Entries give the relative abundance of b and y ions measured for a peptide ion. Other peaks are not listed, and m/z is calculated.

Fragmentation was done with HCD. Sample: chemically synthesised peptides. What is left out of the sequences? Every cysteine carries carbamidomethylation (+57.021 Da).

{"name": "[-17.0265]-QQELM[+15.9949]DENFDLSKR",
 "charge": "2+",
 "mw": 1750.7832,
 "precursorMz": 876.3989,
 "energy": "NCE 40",
 "moz": [175.119, 240.098, 303.214, 369.140, 390.246, 482.225, 503.330, 618.357, 629.260, 765.425, 879.468, 1008.511, 1123.538, 1270.573],
 "h": [46, 100, 10, 82, 23, 11, 56, 17, 1, 13, 20, 19, 22, 2],
 "assignment": ["y1", "b2", "y2", "b3", "y3", "b4", "y4", "y5", "b5", "y6", "y7", "y8", "y9", "y10"]}

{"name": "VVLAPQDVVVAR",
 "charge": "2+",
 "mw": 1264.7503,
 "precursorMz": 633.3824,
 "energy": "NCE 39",
 "moz": [175.119, 199.144, 246.156, 312.228, 345.224, 383.265, 442.253, 444.293, 543.361, 658.388, 786.447, 883.500, 954.537, 1067.621, 1166.689],
 "h": [17, 96, 6, 25, 7, 3, 20, 12, 41, 31, 21, 100, 28, 27, 1],
 "assignment": ["y1", "b2", "y2", "b3", "y3", "b4", "y8++", "y4", "y5", "y6", "y7", "y8", "y9", "y10", "y11"]}

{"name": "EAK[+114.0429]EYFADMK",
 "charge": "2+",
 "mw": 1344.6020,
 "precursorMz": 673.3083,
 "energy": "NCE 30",
 "moz": [147.113, 201.087, 278.153, 393.180, 443.225, 464.217, 573.268, 608.787, 611.286, 735.331, 774.349, 903.392, 1068.463, 1145.530],
 "h": [35, 4, 87, 28, 32, 42, 39, 12, 54, 4, 85, 100, 5, 17],
 "assignment": ["y1", "b2", "y2", "y3", "b3", "y4", "y8++", "y9++", "y5", "b5", "y6", "y7", "b8", "y8"]}

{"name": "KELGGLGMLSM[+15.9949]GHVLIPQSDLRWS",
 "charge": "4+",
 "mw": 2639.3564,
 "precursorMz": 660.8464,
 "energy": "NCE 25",
 "moz": [106.050, 292.129, 382.190, 448.230, 450.255, 476.244, 494.746, 551.288, 551.634, 561.314, 598.356, 607.830, 655.377, 655.681, 664.328, 676.341, 713.863, 754.404, 757.385, 763.373, 770.405, 783.752, 786.418, 826.947, 845.779, 871.438, 891.432, 939.502, 988.485],
 "h": [3, 2, 3, 3, 1, 1, 76, 3, 1, 9, 1, 2, 4, 1, 3, 9, 10, 2, 4, 32, 47, 2, 5, 100, 2, 4, 5, 4, 11],
 "assignment": ["y1", "y2", "y6++", "y3", "b9++", "b14+++", "y8++", "y9++", "b16+++", "y4", "b6", "y10++", "b7", "b19+++", "b13++", "y5", "b14++", "y13++", "y21+++", "y6", "b15++", "b22+++", "b8", "b16++", "b23+++", "y15++", "y7", "b18++", "y8"]}

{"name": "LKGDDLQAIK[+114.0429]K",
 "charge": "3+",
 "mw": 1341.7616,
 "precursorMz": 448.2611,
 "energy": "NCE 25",
 "moz": [147.113, 242.186, 251.671, 265.134, 287.190, 321.676, 351.219, 385.706, 389.251, 407.761, 414.235, 421.224, 502.335, 522.788, 529.262, 551.299, 573.372, 642.346, 701.430, 770.404, 841.441, 954.525],
 "h": [5, 8, 3, 6, 5, 9, 4, 17, 36, 1, 4, 4, 42, 3, 61, 5, 100, 42, 15, 13, 9, 2],
 "assignment": ["y1", "b2", "y3++", "b5++", "y4++", "b6++", "y5++", "b7++", "y2", "y6++", "b4", "b8++", "y3", "y8++", "b5", "y9++", "y4", "b6", "y5", "b7", "b8", "b9"]}

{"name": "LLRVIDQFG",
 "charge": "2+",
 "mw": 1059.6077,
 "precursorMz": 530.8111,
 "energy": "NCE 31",
 "moz": [223.108, 227.175, 355.732, 383.277, 419.761, 482.345, 493.295, 595.429, 710.456, 834.447, 838.515],
 "h": [34, 7, 5, 6, 12, 4, 7, 18, 28, 10, 100],
 "assignment": ["y2", "b2", "b6++", "b3", "b7++", "b4", "b8++", "b5", "b6", "y7", "b7"]}